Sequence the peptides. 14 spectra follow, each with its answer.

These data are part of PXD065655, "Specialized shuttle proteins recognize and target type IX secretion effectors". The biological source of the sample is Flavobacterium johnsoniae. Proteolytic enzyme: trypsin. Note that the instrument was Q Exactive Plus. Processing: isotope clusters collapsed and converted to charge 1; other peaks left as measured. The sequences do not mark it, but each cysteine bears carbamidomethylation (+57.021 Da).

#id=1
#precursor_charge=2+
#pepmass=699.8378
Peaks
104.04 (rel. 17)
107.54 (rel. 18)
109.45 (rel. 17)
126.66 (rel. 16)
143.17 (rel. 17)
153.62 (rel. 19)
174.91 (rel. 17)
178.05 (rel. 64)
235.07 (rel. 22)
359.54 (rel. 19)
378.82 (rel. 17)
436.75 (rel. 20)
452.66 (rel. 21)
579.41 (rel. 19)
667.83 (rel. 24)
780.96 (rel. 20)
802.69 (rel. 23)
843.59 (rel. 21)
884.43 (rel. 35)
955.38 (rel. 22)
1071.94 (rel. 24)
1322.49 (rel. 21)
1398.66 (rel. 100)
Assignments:
ion	m/z
y8^2+	436.75
b2 +SM[Oxidation]	235.07
b8	955.38
parent-CH4SO^2+	667.83
parent	1398.66
Best candidate: SM[Oxidation]YEKNDAGVIR - 90%
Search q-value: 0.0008 | Protein match: Predicted pyrophosphatase or phosphodiesterase, AlkP superfamily (SAMN05444388_102662, A0A1M5JRF8)

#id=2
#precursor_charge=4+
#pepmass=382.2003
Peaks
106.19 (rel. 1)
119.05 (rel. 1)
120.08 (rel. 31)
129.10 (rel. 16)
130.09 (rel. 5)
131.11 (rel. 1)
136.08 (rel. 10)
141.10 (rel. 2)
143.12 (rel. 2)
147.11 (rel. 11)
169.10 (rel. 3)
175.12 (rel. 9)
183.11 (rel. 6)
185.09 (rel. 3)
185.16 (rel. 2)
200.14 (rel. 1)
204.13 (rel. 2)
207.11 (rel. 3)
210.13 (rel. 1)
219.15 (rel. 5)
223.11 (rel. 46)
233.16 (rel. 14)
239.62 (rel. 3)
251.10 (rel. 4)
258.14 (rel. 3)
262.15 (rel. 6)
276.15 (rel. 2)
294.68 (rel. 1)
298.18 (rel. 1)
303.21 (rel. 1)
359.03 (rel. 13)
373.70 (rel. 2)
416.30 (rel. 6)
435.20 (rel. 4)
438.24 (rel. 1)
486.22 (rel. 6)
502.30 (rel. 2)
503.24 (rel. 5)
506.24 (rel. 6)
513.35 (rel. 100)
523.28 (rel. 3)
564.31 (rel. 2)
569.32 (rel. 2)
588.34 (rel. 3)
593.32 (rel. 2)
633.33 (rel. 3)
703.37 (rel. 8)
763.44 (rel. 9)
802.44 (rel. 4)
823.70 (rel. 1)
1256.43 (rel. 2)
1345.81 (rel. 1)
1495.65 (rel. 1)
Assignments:
ion	m/z
y1 +R	175.12
y3 +KI	416.30
y5 +GD	588.34
y5^2+	294.68
y6 +D	703.37
y7 +V	802.44
b3 +YRD	435.20
b4 +A	506.24
y3-NH3^2+	200.14
F immonium	120.08
Y immonium	136.08
Best candidate: YRDAAFVDGDKIR - 99%
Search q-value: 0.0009

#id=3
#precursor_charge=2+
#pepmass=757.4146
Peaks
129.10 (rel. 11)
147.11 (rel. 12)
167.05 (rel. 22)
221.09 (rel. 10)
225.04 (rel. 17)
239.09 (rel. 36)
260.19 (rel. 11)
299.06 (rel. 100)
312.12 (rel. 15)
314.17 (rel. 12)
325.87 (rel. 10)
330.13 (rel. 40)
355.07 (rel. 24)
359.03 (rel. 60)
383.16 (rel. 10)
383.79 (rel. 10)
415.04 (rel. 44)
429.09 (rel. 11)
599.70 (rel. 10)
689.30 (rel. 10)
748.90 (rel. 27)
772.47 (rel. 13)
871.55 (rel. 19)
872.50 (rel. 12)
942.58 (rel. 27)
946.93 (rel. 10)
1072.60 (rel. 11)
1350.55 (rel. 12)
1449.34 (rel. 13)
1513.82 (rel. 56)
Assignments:
ion	m/z
y1 +K	147.11
y2 +L	260.19
y7	772.47
y8 +V	871.55
y9 +A	942.58
b3 +EAE	330.13
y1-H2O	129.10
b3-H2O	312.12
parent-NH3^2+	748.90
parent	1513.82
int. AEL	314.17
Best candidate: EAELEAVNKNGVLK - 90%
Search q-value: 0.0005 | Protein match: Putative auto-transporter adhesin, head GIN domain (SAMN05444388_101928, A0A1M5HMU5)

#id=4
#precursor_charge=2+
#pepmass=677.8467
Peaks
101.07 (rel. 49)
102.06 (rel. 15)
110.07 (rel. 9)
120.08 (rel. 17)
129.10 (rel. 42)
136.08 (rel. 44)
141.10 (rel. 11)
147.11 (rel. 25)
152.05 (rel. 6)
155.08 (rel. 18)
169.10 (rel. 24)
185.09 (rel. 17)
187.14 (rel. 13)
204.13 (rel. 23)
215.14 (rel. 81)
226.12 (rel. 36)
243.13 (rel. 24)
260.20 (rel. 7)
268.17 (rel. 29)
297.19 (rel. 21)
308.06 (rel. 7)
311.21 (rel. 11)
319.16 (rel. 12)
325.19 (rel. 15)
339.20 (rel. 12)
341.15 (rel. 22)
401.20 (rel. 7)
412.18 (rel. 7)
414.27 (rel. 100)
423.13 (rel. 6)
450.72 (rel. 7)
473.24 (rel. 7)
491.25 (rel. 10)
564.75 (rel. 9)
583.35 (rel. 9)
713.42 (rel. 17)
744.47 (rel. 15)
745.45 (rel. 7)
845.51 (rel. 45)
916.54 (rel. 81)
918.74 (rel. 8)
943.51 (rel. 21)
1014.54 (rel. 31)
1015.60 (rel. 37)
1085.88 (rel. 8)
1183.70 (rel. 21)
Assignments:
ion	m/z
y1 +K	147.11
y2 +I	260.20
y4 +PG	414.27
y7 +ADI	713.42
y9 +ET	943.51
y10 +A	1014.54
b3 +DPQ	341.15
b4 +A	412.18
y1-H2O	129.10
a2	185.09
int. IPG	268.17
int. TADI	401.20
Q immonium	101.07
E immonium	102.06
Best candidate: DPQAETADIPGIK - 99%
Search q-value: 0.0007

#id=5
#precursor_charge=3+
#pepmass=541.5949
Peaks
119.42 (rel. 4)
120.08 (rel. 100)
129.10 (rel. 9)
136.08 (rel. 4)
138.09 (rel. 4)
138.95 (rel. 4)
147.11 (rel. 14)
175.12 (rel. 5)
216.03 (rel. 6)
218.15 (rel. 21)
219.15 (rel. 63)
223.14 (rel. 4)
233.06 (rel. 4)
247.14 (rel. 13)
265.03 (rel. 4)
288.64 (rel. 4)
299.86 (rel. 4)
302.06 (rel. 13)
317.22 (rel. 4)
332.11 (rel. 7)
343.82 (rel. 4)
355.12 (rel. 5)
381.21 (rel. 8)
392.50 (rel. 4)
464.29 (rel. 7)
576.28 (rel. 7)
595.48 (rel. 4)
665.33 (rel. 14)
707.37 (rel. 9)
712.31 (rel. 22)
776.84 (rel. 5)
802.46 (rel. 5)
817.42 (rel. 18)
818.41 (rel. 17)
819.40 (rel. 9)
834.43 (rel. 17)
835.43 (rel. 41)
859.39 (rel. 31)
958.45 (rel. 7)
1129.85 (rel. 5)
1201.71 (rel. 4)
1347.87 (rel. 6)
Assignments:
ion	m/z
y1 +K	147.11
y2 +A	218.15
y3 +Y	381.21
y6 +SDE	712.31
y7 +F	859.39
y8 +V	958.45
b6	665.33
y1-H2O	129.10
b5-H2O	576.28
b5-H2O^2+	288.64
int. VF-CO	219.15
int. VF	247.14
int. SDE	332.11
F immonium	120.08
Y immonium	136.08
Best candidate: SKYNTAVFSDEYAK - 90%
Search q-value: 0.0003

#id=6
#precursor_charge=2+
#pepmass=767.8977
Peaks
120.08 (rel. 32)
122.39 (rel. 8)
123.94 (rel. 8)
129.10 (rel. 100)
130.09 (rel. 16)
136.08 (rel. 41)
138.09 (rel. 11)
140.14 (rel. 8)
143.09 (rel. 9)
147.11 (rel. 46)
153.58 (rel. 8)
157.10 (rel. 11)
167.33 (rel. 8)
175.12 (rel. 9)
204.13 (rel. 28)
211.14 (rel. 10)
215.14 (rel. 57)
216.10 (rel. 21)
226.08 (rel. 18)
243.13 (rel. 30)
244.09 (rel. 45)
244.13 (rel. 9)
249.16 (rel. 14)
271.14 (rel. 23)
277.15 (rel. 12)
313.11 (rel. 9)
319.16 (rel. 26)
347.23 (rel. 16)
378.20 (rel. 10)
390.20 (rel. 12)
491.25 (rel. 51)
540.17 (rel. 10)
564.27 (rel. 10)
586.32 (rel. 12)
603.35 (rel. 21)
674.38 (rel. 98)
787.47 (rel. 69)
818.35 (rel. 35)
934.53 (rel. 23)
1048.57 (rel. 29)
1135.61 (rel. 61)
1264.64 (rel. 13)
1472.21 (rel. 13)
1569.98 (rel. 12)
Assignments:
ion	m/z
y1 +K	147.11
y3 +SL	347.23
y5 +QQ	603.35
y6 +A	674.38
y7 +L	787.47
y8 +F	934.53
y9 +N	1048.57
y10 +S	1135.61
y11 +E	1264.64
b2 +GV	157.10
b3 +N	271.14
y1-NH3	130.09
y5-NH3	586.32
a2	129.10
int. QS	216.10
int. NE-H2O	226.08
int. NE	244.09
F immonium	120.08
Best candidate: GVNESNFLAQQSLK - 99%
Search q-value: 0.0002 | Protein match: Thiol-disulfide isomerase or thioredoxin (SAMN05444388_101701, A0A1M5H5D7)

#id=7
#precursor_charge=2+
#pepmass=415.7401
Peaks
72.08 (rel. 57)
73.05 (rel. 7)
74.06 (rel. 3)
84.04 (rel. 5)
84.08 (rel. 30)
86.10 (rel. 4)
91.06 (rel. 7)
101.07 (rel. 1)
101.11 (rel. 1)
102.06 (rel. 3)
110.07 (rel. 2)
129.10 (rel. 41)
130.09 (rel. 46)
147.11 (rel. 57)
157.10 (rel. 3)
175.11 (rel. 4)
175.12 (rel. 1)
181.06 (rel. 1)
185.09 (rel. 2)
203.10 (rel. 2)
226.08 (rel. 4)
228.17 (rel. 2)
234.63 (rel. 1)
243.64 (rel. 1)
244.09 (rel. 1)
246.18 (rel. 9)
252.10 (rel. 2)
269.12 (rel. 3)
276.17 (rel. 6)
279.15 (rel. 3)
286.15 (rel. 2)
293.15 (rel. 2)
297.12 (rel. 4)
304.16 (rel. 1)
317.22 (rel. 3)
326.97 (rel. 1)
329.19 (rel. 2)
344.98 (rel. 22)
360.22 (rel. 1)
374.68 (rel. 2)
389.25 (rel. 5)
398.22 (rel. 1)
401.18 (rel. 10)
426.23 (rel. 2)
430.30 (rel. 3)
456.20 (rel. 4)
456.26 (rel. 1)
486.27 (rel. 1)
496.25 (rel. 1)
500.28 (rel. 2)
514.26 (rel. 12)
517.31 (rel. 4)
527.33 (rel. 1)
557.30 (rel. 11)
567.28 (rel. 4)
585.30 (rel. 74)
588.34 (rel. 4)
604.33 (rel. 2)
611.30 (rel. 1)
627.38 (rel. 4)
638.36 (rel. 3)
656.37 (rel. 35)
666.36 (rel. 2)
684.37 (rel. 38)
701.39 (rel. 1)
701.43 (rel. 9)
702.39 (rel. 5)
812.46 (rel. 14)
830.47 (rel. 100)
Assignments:
ion	m/z
y1 +K	147.11
y2 +V	246.18
y3 +A	317.22
y4 +L	430.30
y6 +RD	701.43
b2 +ER	286.15
b3 +D	401.18
b4 +L	514.26
b5 +A	585.30
b5^2+	293.15
b6 +V	684.37
y1-H2O	129.10
y1-NH3	130.09
y2-H2O	228.17
b2-NH3	269.12
b4-H2O	496.25
b5-H2O	567.28
a1	102.06
a4	486.27
a5	557.30
a6	656.37
parent	830.47
int. RDLA	456.26
V immonium	72.08
E-H2O immonium	84.04
K-NH3 immonium	84.08
L/I immonium	86.10
K immonium	101.11
Best candidate: ERDLAVK - 99%
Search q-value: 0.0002

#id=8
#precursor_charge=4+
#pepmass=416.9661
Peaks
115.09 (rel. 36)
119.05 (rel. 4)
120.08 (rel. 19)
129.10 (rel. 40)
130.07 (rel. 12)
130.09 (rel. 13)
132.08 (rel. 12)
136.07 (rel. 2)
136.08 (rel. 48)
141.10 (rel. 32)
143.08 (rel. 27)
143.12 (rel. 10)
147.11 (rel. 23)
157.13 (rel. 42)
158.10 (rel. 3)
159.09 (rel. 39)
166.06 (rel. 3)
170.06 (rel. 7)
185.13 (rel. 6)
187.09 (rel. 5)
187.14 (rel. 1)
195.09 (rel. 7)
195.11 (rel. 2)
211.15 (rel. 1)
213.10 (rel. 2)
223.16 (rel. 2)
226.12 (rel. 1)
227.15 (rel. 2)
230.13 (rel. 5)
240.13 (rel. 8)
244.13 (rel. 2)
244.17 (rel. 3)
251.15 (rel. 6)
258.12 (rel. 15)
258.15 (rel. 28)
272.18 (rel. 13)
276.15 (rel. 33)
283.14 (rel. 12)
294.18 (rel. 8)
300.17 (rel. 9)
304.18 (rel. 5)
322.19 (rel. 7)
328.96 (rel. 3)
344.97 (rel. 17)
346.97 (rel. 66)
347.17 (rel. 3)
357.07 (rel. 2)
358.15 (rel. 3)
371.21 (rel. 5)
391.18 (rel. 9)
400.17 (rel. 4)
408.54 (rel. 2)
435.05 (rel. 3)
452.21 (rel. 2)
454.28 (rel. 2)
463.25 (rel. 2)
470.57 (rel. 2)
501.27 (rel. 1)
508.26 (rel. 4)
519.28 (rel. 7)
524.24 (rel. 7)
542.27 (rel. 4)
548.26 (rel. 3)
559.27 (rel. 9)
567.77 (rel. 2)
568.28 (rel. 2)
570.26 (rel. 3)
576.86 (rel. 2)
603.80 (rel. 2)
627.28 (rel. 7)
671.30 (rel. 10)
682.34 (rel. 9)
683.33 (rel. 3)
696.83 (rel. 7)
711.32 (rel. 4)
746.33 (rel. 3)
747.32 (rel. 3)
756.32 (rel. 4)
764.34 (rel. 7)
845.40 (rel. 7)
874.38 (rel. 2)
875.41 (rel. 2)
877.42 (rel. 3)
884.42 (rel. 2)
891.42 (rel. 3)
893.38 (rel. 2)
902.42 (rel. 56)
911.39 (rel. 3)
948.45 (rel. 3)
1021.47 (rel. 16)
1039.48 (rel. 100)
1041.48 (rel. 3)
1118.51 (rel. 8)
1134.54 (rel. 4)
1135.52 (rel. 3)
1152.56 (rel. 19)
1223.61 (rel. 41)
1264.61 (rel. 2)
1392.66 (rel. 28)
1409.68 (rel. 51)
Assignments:
ion	m/z
y1 +K	147.11
y2 +E	276.15
y3 +D	391.18
y4 +K	519.28
y5 +Y	682.34
y6 +Y	845.40
y7 +G	902.42
y8 +H	1039.48
y8^3+	347.17
y9 +I	1152.56
y10 +A	1223.61
y10^3+	408.54
y11 +W	1409.68
y11^3+	470.57
y12^3+ +L	508.26
b2 +AA	143.08
y1-H2O	129.10
y1-NH3	130.09
y2-H2O	258.15
y3-H2O^2+	187.09
y4-H2O	501.27
y7-H2O	884.42
y8-H2O	1021.47
y9-NH3^2+	568.28
y10-NH3^2+	603.80
y11-NH3	1392.66
y11-NH3^2+	696.83
a2	115.09
int. AL-CO	157.13
int. AL	185.13
int. HG	195.09
int. IH-CO	223.16
int. WA-CO	230.13
int. KD	244.13
int. IH	251.15
int. WA	258.12
int. LW-CO	272.18
int. LW	300.17
int. AIH	322.19
int. HGY	358.15
int. ALW	371.21
int. YYKD	570.26
Y immonium	136.08
W immonium	159.09
Best candidate: AALWAIHGYYKDEK - 99%
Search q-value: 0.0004 | Protein match: Tetratricopeptide repeat protein (SAMN05444388_109159, A0A1M5S7X6)

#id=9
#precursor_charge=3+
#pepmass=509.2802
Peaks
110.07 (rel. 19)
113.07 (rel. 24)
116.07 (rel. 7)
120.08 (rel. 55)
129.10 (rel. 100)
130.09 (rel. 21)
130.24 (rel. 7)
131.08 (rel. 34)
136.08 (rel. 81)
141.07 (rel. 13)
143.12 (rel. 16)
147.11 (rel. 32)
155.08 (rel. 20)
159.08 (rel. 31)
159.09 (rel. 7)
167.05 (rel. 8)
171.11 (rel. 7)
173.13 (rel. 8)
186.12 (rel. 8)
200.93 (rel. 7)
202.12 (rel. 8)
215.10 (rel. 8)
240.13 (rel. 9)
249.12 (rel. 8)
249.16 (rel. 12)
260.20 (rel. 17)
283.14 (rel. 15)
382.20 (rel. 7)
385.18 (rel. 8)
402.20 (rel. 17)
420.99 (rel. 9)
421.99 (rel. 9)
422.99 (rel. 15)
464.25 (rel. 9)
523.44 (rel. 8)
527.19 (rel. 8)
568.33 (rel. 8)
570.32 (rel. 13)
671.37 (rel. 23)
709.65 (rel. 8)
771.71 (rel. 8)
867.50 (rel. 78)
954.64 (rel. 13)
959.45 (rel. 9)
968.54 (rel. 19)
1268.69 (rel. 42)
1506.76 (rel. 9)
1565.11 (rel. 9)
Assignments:
ion	m/z
y1 +K	147.11
y2 +I	260.20
y5 +TFY	671.37
y7 +PV	867.50
y8 +T	968.54
y11 +DGK	1268.69
b2 +GT	159.08
y1-H2O	129.10
y1-NH3	130.09
y10-H2O^2+	568.33
b2-H2O	141.07
b3-H2O	240.13
a2	131.08
int. GK	186.12
int. VD	215.10
int. TF	249.12
int. DGKT	402.20
F immonium	120.08
Y immonium	136.08
Best candidate: GTVDGKTPVTFYIK - 99%
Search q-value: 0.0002 | Protein match: Uncharacterized protein (SAMN05444388_11390, A0A1M5UBV6)

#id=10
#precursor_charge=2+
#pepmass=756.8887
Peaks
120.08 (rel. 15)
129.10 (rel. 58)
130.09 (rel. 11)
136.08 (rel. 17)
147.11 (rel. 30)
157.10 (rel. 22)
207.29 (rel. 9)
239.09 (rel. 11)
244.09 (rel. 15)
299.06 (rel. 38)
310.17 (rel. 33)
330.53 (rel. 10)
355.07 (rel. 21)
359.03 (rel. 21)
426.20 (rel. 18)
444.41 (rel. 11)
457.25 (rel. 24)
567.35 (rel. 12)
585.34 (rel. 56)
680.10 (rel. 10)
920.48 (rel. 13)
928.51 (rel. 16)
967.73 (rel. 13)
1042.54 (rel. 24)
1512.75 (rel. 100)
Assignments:
ion	m/z
y1 +K	147.11
y2 +Y	310.17
y3 +F	457.25
y4 +K	585.34
y7 +TEI	928.51
b2 +VG	157.10
y1-NH3	130.09
a2	129.10
int. NE	244.09
F immonium	120.08
Y immonium	136.08
Best candidate: VGANENTEIKFYK - 99%
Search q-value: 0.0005

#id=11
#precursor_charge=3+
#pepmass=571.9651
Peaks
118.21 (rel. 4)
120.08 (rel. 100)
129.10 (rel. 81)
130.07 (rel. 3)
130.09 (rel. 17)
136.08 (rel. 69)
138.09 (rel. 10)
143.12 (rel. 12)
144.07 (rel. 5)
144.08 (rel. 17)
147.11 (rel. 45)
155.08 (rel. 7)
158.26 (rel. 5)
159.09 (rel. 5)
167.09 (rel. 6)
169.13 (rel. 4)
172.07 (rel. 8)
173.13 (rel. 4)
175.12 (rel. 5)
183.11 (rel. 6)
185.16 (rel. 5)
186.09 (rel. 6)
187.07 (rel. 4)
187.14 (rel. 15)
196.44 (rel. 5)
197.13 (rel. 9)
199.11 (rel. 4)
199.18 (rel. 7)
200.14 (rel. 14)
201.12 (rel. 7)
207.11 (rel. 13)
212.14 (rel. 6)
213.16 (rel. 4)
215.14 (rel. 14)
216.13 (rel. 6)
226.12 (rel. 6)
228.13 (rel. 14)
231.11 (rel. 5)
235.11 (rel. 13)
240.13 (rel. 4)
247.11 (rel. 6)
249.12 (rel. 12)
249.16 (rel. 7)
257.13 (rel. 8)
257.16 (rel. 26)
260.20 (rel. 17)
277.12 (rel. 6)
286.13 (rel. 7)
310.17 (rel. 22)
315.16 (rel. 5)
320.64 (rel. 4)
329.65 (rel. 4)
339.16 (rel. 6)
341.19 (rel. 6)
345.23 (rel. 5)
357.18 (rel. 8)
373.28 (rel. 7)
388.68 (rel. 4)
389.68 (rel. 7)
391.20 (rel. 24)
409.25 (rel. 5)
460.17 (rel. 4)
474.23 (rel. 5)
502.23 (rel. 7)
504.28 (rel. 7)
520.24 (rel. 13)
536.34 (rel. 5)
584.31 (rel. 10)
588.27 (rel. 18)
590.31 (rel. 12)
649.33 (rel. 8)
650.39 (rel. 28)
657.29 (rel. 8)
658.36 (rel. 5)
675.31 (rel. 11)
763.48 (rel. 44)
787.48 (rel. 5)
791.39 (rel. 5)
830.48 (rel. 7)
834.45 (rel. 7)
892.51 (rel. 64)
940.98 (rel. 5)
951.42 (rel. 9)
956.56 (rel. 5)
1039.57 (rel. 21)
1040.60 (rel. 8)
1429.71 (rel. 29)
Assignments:
ion	m/z
y1 +K	147.11
y2 +I	260.20
y3 +I	373.28
y3^2+	187.14
y4 +Y	536.34
y5 +N	650.39
y6 +I	763.48
y7 +E	892.51
y8 +F	1039.57
b2 +SK	216.13
b5 +GSN	474.23
b6 +N	588.27
b7 +S	675.31
b9 +FE	951.42
y1-H2O	129.10
y1-NH3	130.09
b2-NH3	199.11
b6-NH3^2+	286.13
b7-H2O	657.29
int. IN-CO	200.14
int. SF-CO	207.11
int. IN	228.13
int. SF	235.11
int. FE-CO	249.12
int. FE	277.12
int. EIN-H2O	339.16
int. EIN	357.18
int. INY	391.20
int. INYI	504.28
int. EINY	520.24
F immonium	120.08
Y immonium	136.08
Best candidate: SKGSNNSFEINYIIK - 99%
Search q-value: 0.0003 | Protein match: Adhesin domain-containing protein (Fjoh_2750, A5FGA4)

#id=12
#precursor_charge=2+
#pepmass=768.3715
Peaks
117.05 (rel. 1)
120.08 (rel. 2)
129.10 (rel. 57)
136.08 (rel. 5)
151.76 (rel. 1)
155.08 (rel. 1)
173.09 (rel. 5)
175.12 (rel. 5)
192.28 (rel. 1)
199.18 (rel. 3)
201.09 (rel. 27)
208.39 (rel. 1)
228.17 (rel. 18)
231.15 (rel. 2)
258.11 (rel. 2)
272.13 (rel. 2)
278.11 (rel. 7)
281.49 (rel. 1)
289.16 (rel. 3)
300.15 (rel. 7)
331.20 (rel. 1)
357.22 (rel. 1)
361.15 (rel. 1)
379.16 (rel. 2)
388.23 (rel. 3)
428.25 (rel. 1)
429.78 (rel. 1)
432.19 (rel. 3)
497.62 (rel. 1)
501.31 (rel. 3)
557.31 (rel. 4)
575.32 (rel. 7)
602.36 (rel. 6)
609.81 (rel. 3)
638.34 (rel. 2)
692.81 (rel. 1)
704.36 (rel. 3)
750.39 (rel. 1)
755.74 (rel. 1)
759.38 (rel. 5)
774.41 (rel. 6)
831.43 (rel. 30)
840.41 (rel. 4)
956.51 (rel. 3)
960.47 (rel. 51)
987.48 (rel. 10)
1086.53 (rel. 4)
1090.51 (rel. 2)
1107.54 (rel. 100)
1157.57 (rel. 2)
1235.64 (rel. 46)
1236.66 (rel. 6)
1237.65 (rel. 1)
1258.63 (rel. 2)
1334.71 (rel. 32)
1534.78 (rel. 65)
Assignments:
ion	m/z
y5	638.34
y7 +SD	840.41
y8 +F	987.48
y9 +V	1086.53
y10 +A	1157.57
y11 +T	1258.63
b2 +YN	278.11
b3 +T	379.16
y1-H2O	129.10
b3-H2O	361.15
b4-H2O	432.19
F immonium	120.08
Y immonium	136.08
Best candidate: YNTAVFSDEYAKK - 90%
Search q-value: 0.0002

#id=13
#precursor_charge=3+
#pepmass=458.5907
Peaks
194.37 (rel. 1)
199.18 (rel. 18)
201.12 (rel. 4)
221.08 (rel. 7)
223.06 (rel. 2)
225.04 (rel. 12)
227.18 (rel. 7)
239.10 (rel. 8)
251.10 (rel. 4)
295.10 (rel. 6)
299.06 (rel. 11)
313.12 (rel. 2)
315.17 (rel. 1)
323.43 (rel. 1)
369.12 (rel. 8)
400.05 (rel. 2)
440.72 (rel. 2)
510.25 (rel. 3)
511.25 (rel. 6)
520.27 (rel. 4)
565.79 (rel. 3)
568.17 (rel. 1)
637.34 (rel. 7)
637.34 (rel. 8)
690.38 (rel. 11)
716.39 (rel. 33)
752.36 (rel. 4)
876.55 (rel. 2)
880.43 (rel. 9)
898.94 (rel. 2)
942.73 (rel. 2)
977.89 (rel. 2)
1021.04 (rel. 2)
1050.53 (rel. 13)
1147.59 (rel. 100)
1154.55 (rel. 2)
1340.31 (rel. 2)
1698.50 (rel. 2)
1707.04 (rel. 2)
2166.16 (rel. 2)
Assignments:
ion	m/z
y5	637.34
y7 +QD	880.43
y7^2+	440.72
y9 +GI	1050.53
y10 +P	1147.59
b2 +LL	227.18
y10-NH3^2+	565.79
a2	199.18
int. PGIQD	511.25
Best candidate: LLPGIQDGYNRK - 90%
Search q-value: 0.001

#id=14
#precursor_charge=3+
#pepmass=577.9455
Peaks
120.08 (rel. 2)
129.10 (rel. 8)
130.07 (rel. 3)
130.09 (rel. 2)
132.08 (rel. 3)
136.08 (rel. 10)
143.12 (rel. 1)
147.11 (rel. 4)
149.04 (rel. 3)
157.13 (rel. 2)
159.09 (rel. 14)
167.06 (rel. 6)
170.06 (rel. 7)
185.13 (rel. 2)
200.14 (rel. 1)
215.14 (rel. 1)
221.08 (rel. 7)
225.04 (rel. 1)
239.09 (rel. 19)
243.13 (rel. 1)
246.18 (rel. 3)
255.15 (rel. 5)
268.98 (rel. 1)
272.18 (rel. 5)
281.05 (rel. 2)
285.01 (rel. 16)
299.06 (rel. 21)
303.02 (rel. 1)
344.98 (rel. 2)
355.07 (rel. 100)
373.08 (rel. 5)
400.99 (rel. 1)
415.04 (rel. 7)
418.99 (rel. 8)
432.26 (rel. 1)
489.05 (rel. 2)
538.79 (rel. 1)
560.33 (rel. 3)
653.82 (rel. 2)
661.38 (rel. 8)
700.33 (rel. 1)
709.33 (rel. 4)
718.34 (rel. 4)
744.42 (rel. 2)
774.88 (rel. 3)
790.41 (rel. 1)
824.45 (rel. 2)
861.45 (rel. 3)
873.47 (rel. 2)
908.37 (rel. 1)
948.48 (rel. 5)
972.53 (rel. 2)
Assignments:
ion	m/z
y1 +K	147.11
y2 +V	246.18
y5 +NSI	560.33
y6 +T	661.38
y7 +Y	824.45
b7	908.37
y1-H2O	129.10
y1-NH3	130.09
y4-NH3^2+	215.14
F immonium	120.08
Y immonium	136.08
W immonium	159.09
Best candidate: WFKDESDYTNSIVK - 90%
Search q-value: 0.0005 | Protein match: prolyl oligopeptidase (SAMN05444388_102614, A0A1M5JMP6)